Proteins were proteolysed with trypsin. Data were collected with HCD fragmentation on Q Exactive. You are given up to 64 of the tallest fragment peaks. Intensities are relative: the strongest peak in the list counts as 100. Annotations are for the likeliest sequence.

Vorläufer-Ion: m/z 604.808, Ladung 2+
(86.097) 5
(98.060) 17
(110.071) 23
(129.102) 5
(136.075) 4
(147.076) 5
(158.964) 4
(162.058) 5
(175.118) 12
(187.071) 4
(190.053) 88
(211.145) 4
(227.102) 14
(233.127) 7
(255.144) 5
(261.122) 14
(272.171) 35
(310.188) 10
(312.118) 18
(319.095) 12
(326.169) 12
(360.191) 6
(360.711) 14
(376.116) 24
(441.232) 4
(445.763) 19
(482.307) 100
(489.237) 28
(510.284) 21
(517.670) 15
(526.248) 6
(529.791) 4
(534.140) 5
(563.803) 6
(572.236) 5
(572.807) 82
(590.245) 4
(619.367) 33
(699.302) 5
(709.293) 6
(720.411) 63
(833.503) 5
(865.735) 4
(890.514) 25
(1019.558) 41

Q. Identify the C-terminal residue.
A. R, that is, arginine.

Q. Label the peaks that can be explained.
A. 86.097 = L/I immonium; 110.071 = H immonium; 162.058 = a1; 175.118 = y1; 187.071 = EG internal; 190.053 = b1; 211.145 = PI internal; 255.144 = y2-NH3; 272.171 = y2; 310.188 = y5++; 312.118 = b3-CH4SO; 319.095 = b2; 360.711 = y6++; 376.116 = b3; 445.763 = y8++; 482.307 = y4; 510.284 = y9++; 526.248 = b5-CH4SO; 572.236 = b5-H2O; 572.807 = prec-CH4SO++; 590.245 = b5; 619.367 = y5; 709.293 = b6-H2O; 720.411 = y6; 833.503 = y7; 890.514 = y8; 1019.558 = y9

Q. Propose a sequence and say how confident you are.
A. [Acetyl]-M[Oxidation]EGITHPIPR (firm)

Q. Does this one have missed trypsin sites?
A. Zero.

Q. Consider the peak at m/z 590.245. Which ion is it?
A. The identity of the m/z 590.245 peak is b5: the first 5 residues (MEGIT), charge 1+.